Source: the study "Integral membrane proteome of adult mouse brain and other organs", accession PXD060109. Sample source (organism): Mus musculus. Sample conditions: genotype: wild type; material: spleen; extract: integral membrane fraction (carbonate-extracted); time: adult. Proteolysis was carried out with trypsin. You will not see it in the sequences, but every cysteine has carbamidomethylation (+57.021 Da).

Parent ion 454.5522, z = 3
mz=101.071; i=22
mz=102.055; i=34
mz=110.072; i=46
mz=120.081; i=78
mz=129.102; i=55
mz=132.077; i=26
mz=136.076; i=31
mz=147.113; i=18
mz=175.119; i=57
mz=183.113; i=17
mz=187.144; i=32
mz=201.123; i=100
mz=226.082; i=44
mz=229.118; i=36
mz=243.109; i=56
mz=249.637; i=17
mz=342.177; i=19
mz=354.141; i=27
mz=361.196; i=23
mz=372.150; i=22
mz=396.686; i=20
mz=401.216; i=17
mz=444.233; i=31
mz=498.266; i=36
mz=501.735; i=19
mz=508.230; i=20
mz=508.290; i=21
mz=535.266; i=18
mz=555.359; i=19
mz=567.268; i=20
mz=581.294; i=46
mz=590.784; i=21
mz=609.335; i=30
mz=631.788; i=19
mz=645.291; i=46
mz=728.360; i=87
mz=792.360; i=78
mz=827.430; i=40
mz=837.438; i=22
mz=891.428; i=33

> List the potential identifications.
1. VENQVFHM[Oxidation]WR (0.99)

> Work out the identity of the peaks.
175.119 y(1) | 361.196 y(2) | 508.230 y(3) | 645.291 y(4) | 792.360 y(5) | 396.686 y(5) 2+ | 891.428 y(6) | 567.268 y(8) 2+ | 631.788 y(9) 2+ | 229.118 b(2) | 444.233 y(3)-CH4SO | 581.294 y(4)-CH4SO | 728.360 y(5)-CH4SO | 827.430 y(6)-CH4SO | 501.735 y(7)-NH3 2+ | 535.266 y(8)-CH4SO 2+ | 201.123 a(2) | 243.109 NQ internal | 342.177 NQV internal | 354.141 ENQ-H2O internal | 372.150 ENQ internal | 101.071 imm. Q | 102.055 imm. E | 110.072 imm. H | 120.081 imm. F

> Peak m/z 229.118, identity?
The peak at m/z 229.118 belongs to b(2), i.e. the first 2 residues (VE), charge 1+.